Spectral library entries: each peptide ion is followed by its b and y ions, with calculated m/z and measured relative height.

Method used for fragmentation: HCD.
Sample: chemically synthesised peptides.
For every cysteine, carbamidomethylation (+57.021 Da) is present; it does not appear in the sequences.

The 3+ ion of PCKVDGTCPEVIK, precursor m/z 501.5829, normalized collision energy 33
• Peak: 1117.56, Intensity: 4 y10
• Peak: 1018.49, Intensity: 8 y9
• Peak: 918.38, Intensity: 8 b8
• Peak: 903.46, Intensity: 10 y8
• Peak: 758.35, Intensity: 11 b7
• Peak: 745.39, Intensity: 27 y6
• Peak: 703.34, Intensity: 14 y12++
• Peak: 657.30, Intensity: 7 b6
• Peak: 622.28, Intensity: 9 b11++
• Peak: 600.28, Intensity: 14 b5
• Peak: 585.36, Intensity: 100 y5
• Peak: 572.74, Intensity: 19 b10++
• Peak: 508.22, Intensity: 4 b9++
• Peak: 488.31, Intensity: 7 y4
• Peak: 485.25, Intensity: 7 b4
• Peak: 459.69, Intensity: 8 b8++
• Peak: 386.19, Intensity: 10 b3
• Peak: 379.68, Intensity: 8 b7++
• Peak: 373.20, Intensity: 17 y6++
• Peak: 359.27, Intensity: 10 y3
• Peak: 329.15, Intensity: 4 b6++
• Peak: 300.64, Intensity: 16 b5++
• Peak: 293.18, Intensity: 22 y5++
• Peak: 260.20, Intensity: 19 y2
• Peak: 258.09, Intensity: 16 b2
• Peak: 147.11, Intensity: 36 y1

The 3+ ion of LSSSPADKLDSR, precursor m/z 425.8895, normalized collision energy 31
• Peak: 988.51, Intensity: 3 y9
• Peak: 901.47, Intensity: 27 y8
• Peak: 804.42, Intensity: 11 y7
• Peak: 733.38, Intensity: 14 y6
• Peak: 618.36, Intensity: 11 y5
• Peak: 581.79, Intensity: 54 y11++
• Peak: 538.27, Intensity: 26 y10++
• Peak: 494.76, Intensity: 27 y9++
• Peak: 490.26, Intensity: 12 y4
• Peak: 451.24, Intensity: 100 y8++
• Peak: 402.71, Intensity: 3 y7++
• Peak: 377.18, Intensity: 6 y3
• Peak: 367.20, Intensity: 2 y6++
• Peak: 309.68, Intensity: 2 y5++
• Peak: 262.15, Intensity: 66 y2
• Peak: 245.63, Intensity: 1 y4++
• Peak: 201.12, Intensity: 19 b2
• Peak: 175.12, Intensity: 7 y1

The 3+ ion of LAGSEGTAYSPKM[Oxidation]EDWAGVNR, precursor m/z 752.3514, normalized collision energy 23
• Peak: 1071.48, Intensity: 31 y20++
• Peak: 1035.96, Intensity: 100 y19++
• Peak: 1007.45, Intensity: 14 y18++
• Peak: 963.94, Intensity: 31 y17++
• Peak: 899.41, Intensity: 42 y16++
• Peak: 870.90, Intensity: 12 y15++
• Peak: 820.38, Intensity: 23 y14++
• Peak: 784.86, Intensity: 19 y13++
• Peak: 719.83, Intensity: 7 b14++
• Peak: 703.33, Intensity: 21 y12++
• Peak: 659.81, Intensity: 14 y11++
• Peak: 516.29, Intensity: 7 y5
• Peak: 445.25, Intensity: 9 y4
• Peak: 329.18, Intensity: 11 b4
• Peak: 242.15, Intensity: 14 b3
• Peak: 185.13, Intensity: 47 b2
• Peak: 175.12, Intensity: 6 y1

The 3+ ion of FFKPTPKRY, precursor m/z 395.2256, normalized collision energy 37
• Peak: 889.53, Intensity: 1 y7
• Peak: 761.43, Intensity: 100 y6
• Peak: 664.38, Intensity: 16 y5
• Peak: 563.33, Intensity: 77 y4
• Peak: 518.80, Intensity: 1 y8++
• Peak: 466.28, Intensity: 17 y3
• Peak: 445.27, Intensity: 9 y7++
• Peak: 381.22, Intensity: 11 y6++
• Peak: 338.18, Intensity: 17 y2
• Peak: 332.69, Intensity: 6 y5++
• Peak: 295.14, Intensity: 2 b2
• Peak: 282.17, Intensity: 25 y4++
• Peak: 233.64, Intensity: 1 y3++
• Peak: 212.12, Intensity: 1 b3++
• Peak: 182.08, Intensity: 1 y1

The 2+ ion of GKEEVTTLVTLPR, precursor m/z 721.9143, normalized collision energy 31
• Peak: 1257.70, Intensity: 47 y11
• Peak: 1128.66, Intensity: 40 y10
• Peak: 1058.57, Intensity: 3 b10
• Peak: 999.62, Intensity: 45 y9
• Peak: 957.53, Intensity: 3 b9
• Peak: 900.55, Intensity: 100 y8
• Peak: 858.46, Intensity: 5 b8
• Peak: 799.50, Intensity: 41 y7
• Peak: 745.37, Intensity: 4 b7
• Peak: 698.46, Intensity: 22 y6
• Peak: 693.40, Intensity: 4 y12++
• Peak: 644.33, Intensity: 6 b6
• Peak: 585.37, Intensity: 29 y5
• Peak: 543.28, Intensity: 18 b5
• Peak: 486.30, Intensity: 20 y4
• Peak: 444.21, Intensity: 18 b4
• Peak: 385.26, Intensity: 9 y3
• Peak: 315.17, Intensity: 21 b3
• Peak: 272.17, Intensity: 17 y2
• Peak: 186.12, Intensity: 41 b2
• Peak: 175.12, Intensity: 4 y1

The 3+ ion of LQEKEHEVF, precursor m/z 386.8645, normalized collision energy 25
• Peak: 894.43, Intensity: 9 b7
• Peak: 788.39, Intensity: 4 y6
• Peak: 765.39, Intensity: 6 b6
• Peak: 523.25, Intensity: 15 y8++
• Peak: 497.25, Intensity: 31 b8++
• Peak: 459.22, Intensity: 12 y7++
• Peak: 447.72, Intensity: 80 b7++
• Peak: 394.70, Intensity: 3 y6++
• Peak: 383.20, Intensity: 13 b6++
• Peak: 371.19, Intensity: 2 b3
• Peak: 265.15, Intensity: 9 y2
• Peak: 242.15, Intensity: 27 b2
• Peak: 166.09, Intensity: 100 y1

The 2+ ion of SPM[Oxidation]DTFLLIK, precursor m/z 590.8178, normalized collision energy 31
• Peak: 1093.60, Intensity: 1 y9
• Peak: 1034.52, Intensity: 1 b9
• Peak: 996.54, Intensity: 20 y8
• Peak: 921.44, Intensity: 6 b8
• Peak: 849.51, Intensity: 25 y7
• Peak: 808.35, Intensity: 8 b7
• Peak: 734.48, Intensity: 12 y6
• Peak: 695.27, Intensity: 5 b6
• Peak: 633.43, Intensity: 8 y5
• Peak: 548.20, Intensity: 3 b5
• Peak: 547.30, Intensity: 100 y9++
• Peak: 498.78, Intensity: 6 y8++
• Peak: 486.36, Intensity: 6 y4
• Peak: 447.15, Intensity: 4 b4
• Peak: 373.28, Intensity: 11 y3
• Peak: 332.13, Intensity: 2 b3
• Peak: 260.20, Intensity: 22 y2
• Peak: 185.09, Intensity: 15 b2
• Peak: 147.11, Intensity: 28 y1

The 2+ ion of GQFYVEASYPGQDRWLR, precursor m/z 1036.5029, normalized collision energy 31
• Peak: 1897.89, Intensity: 3 b16
• Peak: 1477.72, Intensity: 4 y12
• Peak: 1348.68, Intensity: 4 y11
• Peak: 1277.64, Intensity: 8 y10
• Peak: 1190.61, Intensity: 4 y9
• Peak: 1045.46, Intensity: 4 b9
• Peak: 943.96, Intensity: 19 y15++
• Peak: 882.40, Intensity: 10 b8
• Peak: 870.43, Intensity: 17 y14++
• Peak: 795.37, Intensity: 11 b7
• Peak: 788.90, Intensity: 7 y13++
• Peak: 739.36, Intensity: 10 y12++
• Peak: 724.33, Intensity: 9 b6
• Peak: 674.84, Intensity: 98 y11++
• Peak: 639.32, Intensity: 12 y10++
• Peak: 630.38, Intensity: 100 y4
• Peak: 595.81, Intensity: 7 y9++
• Peak: 595.29, Intensity: 15 b5
• Peak: 514.28, Intensity: 10 y8++
• Peak: 496.22, Intensity: 32 b4
• Peak: 474.28, Intensity: 32 y3
• Peak: 333.16, Intensity: 73 b3
• Peak: 288.20, Intensity: 8 y2
• Peak: 186.09, Intensity: 55 b2
• Peak: 175.12, Intensity: 73 y1

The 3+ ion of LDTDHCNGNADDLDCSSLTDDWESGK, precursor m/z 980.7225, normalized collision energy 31
• Peak: 1499.60, Intensity: 15 y13
• Peak: 1441.56, Intensity: 15 b13
• Peak: 1384.57, Intensity: 16 y12
• Peak: 1328.48, Intensity: 39 b12
• Peak: 1224.54, Intensity: 43 y11
• Peak: 1137.51, Intensity: 46 y10
• Peak: 1098.43, Intensity: 19 b10
• Peak: 1050.47, Intensity: 51 y9
• Peak: 1027.39, Intensity: 39 b9
• Peak: 937.39, Intensity: 100 y8
• Peak: 836.34, Intensity: 38 y7
• Peak: 721.32, Intensity: 46 y6
• Peak: 664.74, Intensity: 20 b12++
• Peak: 606.29, Intensity: 54 y5
• Peak: 549.72, Intensity: 15 b10++
• Peak: 420.21, Intensity: 18 y4
• Peak: 291.17, Intensity: 48 y3
• Peak: 229.12, Intensity: 10 b2

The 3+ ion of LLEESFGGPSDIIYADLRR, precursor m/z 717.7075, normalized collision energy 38
• Peak: 793.43, Intensity: 15 y6
• Peak: 790.41, Intensity: 80 y14++
• Peak: 716.88, Intensity: 100 y13++
• Peak: 688.37, Intensity: 44 y12++
• Peak: 659.86, Intensity: 26 y11++
• Peak: 630.37, Intensity: 11 y5
• Peak: 611.33, Intensity: 8 y10++
• Peak: 510.30, Intensity: 51 y8++
• Peak: 444.30, Intensity: 41 y3
• Peak: 356.22, Intensity: 6 b3
• Peak: 227.18, Intensity: 11 b2
• Peak: 175.12, Intensity: 58 y1

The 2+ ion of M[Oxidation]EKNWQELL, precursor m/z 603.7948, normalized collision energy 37
• Peak: 962.40, Intensity: 40 b7
• Peak: 833.36, Intensity: 48 b6
• Peak: 705.30, Intensity: 68 b5
• Peak: 519.22, Intensity: 53 b4
• Peak: 481.71, Intensity: 12 b7++
• Peak: 417.18, Intensity: 26 b6++
• Peak: 405.18, Intensity: 41 b3
• Peak: 353.15, Intensity: 35 b5++
• Peak: 277.09, Intensity: 38 b2
• Peak: 245.19, Intensity: 92 y2
• Peak: 132.10, Intensity: 100 y1

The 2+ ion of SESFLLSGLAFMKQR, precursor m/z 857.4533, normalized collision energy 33
• Peak: 1263.72, Intensity: 19 y11
• Peak: 1150.64, Intensity: 59 y10
• Peak: 1037.56, Intensity: 100 y9
• Peak: 950.52, Intensity: 51 y8
• Peak: 780.42, Intensity: 24 y6
• Peak: 749.42, Intensity: 8 y13++
• Peak: 709.38, Intensity: 20 y5
• Peak: 632.37, Intensity: 5 y11++
• Peak: 575.82, Intensity: 4 y10++
• Peak: 564.27, Intensity: 7 b5
• Peak: 562.31, Intensity: 5 y4
• Peak: 519.28, Intensity: 4 y9++
• Peak: 451.18, Intensity: 5 b4
• Peak: 304.11, Intensity: 19 b3
• Peak: 217.08, Intensity: 19 b2
• Peak: 175.12, Intensity: 24 y1